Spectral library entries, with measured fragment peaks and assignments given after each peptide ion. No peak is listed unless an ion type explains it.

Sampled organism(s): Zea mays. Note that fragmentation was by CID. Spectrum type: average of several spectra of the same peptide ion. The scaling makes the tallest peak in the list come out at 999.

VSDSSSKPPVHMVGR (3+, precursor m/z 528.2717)
216.130 (54) = int(SK)
303.159 (56) = int(SSK)
331.203 (99) = y3
390.190 (51) = int(SSSK)
398.208 (57) = y7++
446.739 (251) = y8++
462.243 (139) = y4
495.240 (103) = y14+++
510.789 (73) = y9++
522.261 (45) = precursor-H2O+++
597.817 (137) = y11++
599.297 (172) = y5
641.330 (131) = y12++
641.826 (160) = y12++ M+1
661.348 (56) = int(PPVHMV)
689.839 (47) = y13-H2O++
698.372 (49) = y6
698.844 (239) = y13++
733.351 (54) = y14-H2O++
733.853 (71) = y14-NH3++
742.360 (616) = y14++
788.366 (49) = b8
795.418 (240) = y7
875.440 (65) = y8-NH3
885.437 (71) = b9
892.471 (999) = y8
1020.572 (22) = y9
ID confidence: confident